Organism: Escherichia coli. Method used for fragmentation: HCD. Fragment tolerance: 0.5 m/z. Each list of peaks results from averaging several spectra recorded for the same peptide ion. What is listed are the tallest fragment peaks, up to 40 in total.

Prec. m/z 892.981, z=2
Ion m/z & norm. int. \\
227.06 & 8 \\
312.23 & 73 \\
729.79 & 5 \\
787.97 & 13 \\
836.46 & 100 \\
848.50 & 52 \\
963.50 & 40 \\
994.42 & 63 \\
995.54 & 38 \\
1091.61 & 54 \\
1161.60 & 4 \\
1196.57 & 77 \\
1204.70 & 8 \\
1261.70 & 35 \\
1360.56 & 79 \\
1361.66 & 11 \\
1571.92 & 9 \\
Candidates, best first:
  IPELAGIKDAAPDATFR: highly likely, 90%
Molecular formula: C80H129N21O25; Monoisotopic mass: 1783.9468 Da; Intensity explained: 56%; Source protein: NADH-quinone oxidoreductase subunit G (nuoG, P33602); Taxon: Escherichia coli
Assignments: 312.23: a(3) | 787.97: y(15)^2 | 836.46: y(16)^2 | 848.50: y(8) | 963.50: y(9) | 1091.61: y(10) | 1204.70: y(11) | 1261.70: y(12)